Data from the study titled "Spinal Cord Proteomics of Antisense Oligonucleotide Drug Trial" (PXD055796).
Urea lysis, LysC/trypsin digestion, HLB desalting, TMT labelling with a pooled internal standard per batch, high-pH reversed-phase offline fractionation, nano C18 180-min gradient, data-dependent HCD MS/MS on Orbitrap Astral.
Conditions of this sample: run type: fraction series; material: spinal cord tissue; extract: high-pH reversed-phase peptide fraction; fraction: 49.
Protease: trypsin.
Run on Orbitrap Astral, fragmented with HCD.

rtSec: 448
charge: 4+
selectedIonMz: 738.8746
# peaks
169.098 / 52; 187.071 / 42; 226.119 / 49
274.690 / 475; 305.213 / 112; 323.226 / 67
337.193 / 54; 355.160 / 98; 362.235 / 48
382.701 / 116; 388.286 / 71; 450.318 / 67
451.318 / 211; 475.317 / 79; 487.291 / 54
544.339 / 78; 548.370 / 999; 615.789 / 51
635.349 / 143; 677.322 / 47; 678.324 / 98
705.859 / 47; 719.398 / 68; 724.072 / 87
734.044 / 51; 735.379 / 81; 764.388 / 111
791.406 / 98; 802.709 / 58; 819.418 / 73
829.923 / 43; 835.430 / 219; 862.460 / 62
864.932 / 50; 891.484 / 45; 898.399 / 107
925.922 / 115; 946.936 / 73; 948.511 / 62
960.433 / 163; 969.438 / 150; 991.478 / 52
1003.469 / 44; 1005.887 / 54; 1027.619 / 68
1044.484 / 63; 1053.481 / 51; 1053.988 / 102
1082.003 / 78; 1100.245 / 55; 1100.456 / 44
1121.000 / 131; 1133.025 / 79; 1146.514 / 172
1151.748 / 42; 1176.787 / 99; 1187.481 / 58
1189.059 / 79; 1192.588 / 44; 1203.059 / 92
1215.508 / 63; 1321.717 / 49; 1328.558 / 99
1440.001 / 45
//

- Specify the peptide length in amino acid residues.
  Residues: 22.

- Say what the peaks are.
  - y1, 451.32
- y2, 548.37
- y2++, 274.69
- b1, 362.24
- b2, 475.32
- b3, 635.35
- b4, 764.39
- b5, 835.43
- b6, 948.51
- b8, 1192.59
- b14++, 925.92
- b15++, 969.44
- b17++, 1053.48
- b18++, 1082.00
- b19++, 1146.51
- b20++, 1203.06
- b15-H2O++, 960.43
- b17-H2O++, 1044.48
- int(PA), 169.10
- int(GE), 187.07
- int(PAG), 226.12
- int(PAGE), 355.16
- whole tag, 305.21
- b17++ iso1, 1053.99

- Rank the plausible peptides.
  - (+304.21)-GIC(+57.02)EALEDSDGRQDSPAGELPK(+304.21) | very strong

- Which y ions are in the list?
  y1 and y2.

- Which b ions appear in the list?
  b1, b2, b3, b4, b5, b6, b8, b14, b15, b17, b18, b19 and b20.

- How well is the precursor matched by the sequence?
  The deviation from the calculated m/z of 738.8771 is -3.3 ppm.

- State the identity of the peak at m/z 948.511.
  The identity of the m/z 948.511 peak is b6: the first 6 residues (GICEAL), charge 1+.